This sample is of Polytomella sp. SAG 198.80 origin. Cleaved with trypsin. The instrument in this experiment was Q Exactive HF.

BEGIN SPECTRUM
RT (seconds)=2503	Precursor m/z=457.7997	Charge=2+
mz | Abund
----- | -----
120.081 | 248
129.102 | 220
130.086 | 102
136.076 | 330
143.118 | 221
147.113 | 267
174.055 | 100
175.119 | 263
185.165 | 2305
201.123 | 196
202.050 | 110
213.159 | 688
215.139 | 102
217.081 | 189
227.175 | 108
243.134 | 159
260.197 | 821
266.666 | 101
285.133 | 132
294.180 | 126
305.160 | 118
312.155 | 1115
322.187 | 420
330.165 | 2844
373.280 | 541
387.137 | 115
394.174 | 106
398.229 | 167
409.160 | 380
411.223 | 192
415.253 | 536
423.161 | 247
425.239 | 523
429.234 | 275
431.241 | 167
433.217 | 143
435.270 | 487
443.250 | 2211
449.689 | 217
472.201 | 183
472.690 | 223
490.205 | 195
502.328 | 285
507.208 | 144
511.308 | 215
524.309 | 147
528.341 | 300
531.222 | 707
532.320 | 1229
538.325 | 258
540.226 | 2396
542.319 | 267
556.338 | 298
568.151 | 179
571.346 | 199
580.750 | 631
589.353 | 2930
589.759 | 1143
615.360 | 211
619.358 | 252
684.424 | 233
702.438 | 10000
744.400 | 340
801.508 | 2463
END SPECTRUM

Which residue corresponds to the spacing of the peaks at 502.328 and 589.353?
The gap is 87.025, which matches serine (S), residue mass 87.032.

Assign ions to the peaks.
147.113 y1+
260.197 y2+
373.280 y3+
502.328 y4+
589.353 y5+
702.438 y6+
801.508 y7+
213.159 b2+
542.319 b5+
129.102 y1-H2O+
130.086 y1-NH3+
571.346 y5-H2O+
684.424 y6-H2O+
524.309 b5-H2O+
185.165 a2+
201.123 int. LS
215.139 int. EL-CO
217.081 int. SE
227.175 int. LL
243.134 int. EL
312.155 int. LSE-H2O
330.165 int. LSE
429.234 int. VLSE
443.250 int. LSEL

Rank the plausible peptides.
LVLSELLK (99%)

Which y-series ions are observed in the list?
y1, y2, y3, y4, y5, y6 and y7.

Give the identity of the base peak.
The signal at m/z 702.438 is annotated y6+: the last 6 residues (LSELLK), charge 1+.

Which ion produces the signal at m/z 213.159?
The peak at m/z 213.159 belongs to b2+, i.e. the first 2 residues (LV), charge 1+.

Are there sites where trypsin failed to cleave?
No site was missed.